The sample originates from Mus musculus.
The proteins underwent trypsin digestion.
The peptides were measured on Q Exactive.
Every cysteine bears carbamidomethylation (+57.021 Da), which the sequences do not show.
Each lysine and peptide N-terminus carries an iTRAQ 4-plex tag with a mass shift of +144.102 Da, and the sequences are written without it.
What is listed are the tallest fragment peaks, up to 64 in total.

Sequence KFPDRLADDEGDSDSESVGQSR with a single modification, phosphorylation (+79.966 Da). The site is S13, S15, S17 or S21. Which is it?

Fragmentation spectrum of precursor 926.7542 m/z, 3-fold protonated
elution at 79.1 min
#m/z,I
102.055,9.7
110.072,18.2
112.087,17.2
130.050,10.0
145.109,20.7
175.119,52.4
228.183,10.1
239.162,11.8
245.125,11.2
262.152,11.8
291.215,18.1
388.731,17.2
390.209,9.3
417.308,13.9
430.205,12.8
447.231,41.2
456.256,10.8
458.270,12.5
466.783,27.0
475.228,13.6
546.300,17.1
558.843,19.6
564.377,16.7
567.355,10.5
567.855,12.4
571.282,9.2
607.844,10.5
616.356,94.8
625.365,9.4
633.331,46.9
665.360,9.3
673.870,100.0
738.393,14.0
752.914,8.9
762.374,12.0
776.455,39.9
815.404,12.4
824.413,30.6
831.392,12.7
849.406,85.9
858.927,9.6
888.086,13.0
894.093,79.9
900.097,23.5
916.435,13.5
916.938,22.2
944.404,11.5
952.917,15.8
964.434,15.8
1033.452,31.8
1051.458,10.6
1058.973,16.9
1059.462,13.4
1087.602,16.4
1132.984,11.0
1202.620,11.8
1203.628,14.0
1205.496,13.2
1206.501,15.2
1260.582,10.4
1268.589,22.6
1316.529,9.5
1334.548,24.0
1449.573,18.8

S13 carries the modification: KFPDRLADDEGDS(+79.97)DSESVGQSR. Supporting ion data: y8 at 849.406 and y9 at 964.434. Fit: S13, not S15. Checked against y6 at 633.331, y8 at 849.406 and y9 at 964.434: S13 fits, no fit for S17. S13 fits y4 at 447.231, y6 at 633.331 and y8 at 849.406; the alternative, S21, fails to.

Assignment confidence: near certain
Annotated peaks: 175.119 [y1], 262.152 [y2], 390.209 [y3], 447.231 [y4], 546.300 [y5], 633.331 [y6], 762.374 [y7], 849.406 [y8], 964.434 [y9], 417.308 [b1], 564.377 [b2], 776.455 [b4], 388.731 [b4++], 466.783 [b5++], 558.843 [b7++], 616.356 [b8++], 673.870 [b9++], 738.393 [b10++], 824.413 [b12++], 245.125 [y2-NH3], 430.205 [y4-NH3], 831.392 [y8-H2O], 1033.452 [y10-H3PO4], 1205.496 [y12-H3PO4], 1334.548 [y13-H3PO4], 1449.573 [y14-H3PO4], 952.917 [y18-H3PO4++], 458.270 [b5-NH3++], 607.844 [b8-NH3++], 665.360 [b9-NH3++], 815.404 [b12-H2O++], 858.927 [b13-H3PO4++], 916.435 [b14-H3PO4++], 894.093 [precursor-H3PO4+++], 456.256 [internal DRLA], 102.055 [imm. E], 112.087 [imm. R-NH3], 145.109 [intact tag], 916.938 [b14-H3PO4++ isotope], 1206.501 [y12-H3PO4 isotope]